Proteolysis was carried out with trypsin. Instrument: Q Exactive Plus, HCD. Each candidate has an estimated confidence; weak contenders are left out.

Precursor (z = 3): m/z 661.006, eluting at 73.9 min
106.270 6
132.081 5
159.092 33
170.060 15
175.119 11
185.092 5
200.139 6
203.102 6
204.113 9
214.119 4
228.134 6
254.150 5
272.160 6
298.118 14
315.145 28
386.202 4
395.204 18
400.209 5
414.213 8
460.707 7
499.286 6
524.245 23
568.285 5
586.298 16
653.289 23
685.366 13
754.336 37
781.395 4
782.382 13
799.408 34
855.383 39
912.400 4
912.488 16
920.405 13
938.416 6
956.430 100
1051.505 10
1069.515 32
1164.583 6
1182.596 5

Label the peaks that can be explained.
159.092 [W immonium], 175.119 [y(1)], 185.092 [internal TT-H2O], 200.139 [internal QV-CO], 203.102 [internal TT], 214.119 [internal VN], 228.134 [internal QV], 254.150 [internal VTA-H2O], 272.160 [internal VTA], 298.118 [b(2)-NH3], 315.145 [b(2)], 386.202 [internal TAVN], 395.204 [y(3)], 414.213 [b(3)], 524.245 [y(4)], 568.285 [b(5)-H2O], 586.298 [b(5)], 653.289 [y(5)], 685.366 [b(6)], 754.336 [y(6)], 781.395 [b(7)-H2O], 782.382 [b(7)-NH3], 799.408 [b(7)], 855.383 [y(7)], 912.488 [b(8)], 938.416 [y(8)-H2O], 956.430 [y(8)], 1051.505 [y(9)-H2O], 1069.515 [y(9)], 1164.583 [y(10)-H2O], 1182.596 [y(10)]

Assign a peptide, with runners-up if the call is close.
WQVTAVNILTTTEEGYR
Reliability: very strong

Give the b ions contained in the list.
b2, b3, b5, b6, b7 and b8.

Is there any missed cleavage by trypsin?
There are none.

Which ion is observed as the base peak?
What appears at m/z 956.430 is y(8), namely the last 8 residues (TTTEEGYR), charge 1+.

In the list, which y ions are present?
y1, y3, y4, y5, y6, y7, y8, y9 and y10.